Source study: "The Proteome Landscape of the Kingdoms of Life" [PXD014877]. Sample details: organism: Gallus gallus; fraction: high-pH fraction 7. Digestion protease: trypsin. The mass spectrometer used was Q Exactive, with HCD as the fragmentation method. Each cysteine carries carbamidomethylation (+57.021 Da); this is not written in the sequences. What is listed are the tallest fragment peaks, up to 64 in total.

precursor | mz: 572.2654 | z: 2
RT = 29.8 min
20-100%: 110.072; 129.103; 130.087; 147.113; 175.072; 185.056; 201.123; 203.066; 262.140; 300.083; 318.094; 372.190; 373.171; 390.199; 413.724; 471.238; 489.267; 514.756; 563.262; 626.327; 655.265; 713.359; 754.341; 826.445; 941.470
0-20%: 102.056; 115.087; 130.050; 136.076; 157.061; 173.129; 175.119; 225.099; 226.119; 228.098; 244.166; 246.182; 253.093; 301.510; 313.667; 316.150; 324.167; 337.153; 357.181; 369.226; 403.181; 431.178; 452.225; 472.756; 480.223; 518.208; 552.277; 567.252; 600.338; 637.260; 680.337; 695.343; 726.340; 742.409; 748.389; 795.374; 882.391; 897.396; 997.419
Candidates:
* DSDLSHVQN(+0.98)K (firm)
PTMs: deamidation on N9; Precursor mass error: -3.6 ppm; Share of listed intensity explained: 85%; Backbone bonds with an ion: 9 of 9; Precursor neutral mass: 1142.516 Da; Order not fixed by the main ion series: none
Ion assignments:
110.07: immonium H
129.10: y1-18
130.09: y1-17
147.11: y1
173.13: int. LS-28
175.07: a2
185.06: b2-18
201.12: int. LS
203.07: b2
225.10: int. SH
262.14: y2
300.08: b3-18
313.67: y5^2+
316.15: int. SDL
318.09: b3
324.17: int. SHV
357.18: y6^2+
372.19: y3-18
373.17: y3-17
390.20: y3
403.18: a4
413.72: y7^2+
431.18: b4
452.23: int. SHVQ
471.24: y8^2+
480.22: int. HVQN(+0.98)
489.27: y4
514.76: y9^2+
518.21: b5
563.26: prec-18^2+
626.33: y5
637.26: b6-18
655.27: b6
695.34: y6-18
713.36: y6
726.34: a7
754.34: b7
826.45: y7
882.39: b8
941.47: y8
997.42: b9